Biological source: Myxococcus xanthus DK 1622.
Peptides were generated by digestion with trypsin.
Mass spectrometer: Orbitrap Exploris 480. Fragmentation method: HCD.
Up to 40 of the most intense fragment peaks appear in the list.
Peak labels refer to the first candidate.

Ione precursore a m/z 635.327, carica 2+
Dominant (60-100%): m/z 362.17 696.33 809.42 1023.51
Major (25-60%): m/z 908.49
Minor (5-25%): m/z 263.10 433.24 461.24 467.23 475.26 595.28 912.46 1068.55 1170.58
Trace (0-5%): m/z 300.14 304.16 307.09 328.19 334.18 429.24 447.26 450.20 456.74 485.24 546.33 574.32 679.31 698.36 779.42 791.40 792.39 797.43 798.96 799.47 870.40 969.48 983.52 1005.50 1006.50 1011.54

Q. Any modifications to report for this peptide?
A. No.

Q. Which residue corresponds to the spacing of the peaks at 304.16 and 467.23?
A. Delta = 163.07; match: tyrosine (Y) (residue mass 163.06).

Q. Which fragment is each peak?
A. {"y2 +ER": 304.16, "y3 +Y": 467.23, "y4 +Q": 595.28, "y5 +T": 696.33, "y6 +I": 809.42, "y7 +V": 908.49, "y8 +D": 1023.51, "y9 +F": 1170.58, "b3 +VFD": 362.17, "b4 +V": 461.24, "b5 +I": 574.32, "y3-NH3": 450.20, "y5-NH3": 679.31, "y6-H2O": 791.40, "y6-NH3": 792.39, "y8-H2O": 1005.50, "a3": 334.18, "a4": 433.24, "a5": 546.33, "int(FD)": 263.10, "int(DVI)": 328.19, "int(FDVI)": 475.26, "y8-H2O isotope": 1006.50}

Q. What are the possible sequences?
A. VFDVITQYER, 0.99

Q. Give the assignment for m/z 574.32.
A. mz=574.32; ion=b5; description=the first 5 residues (VFDVI), charge 1+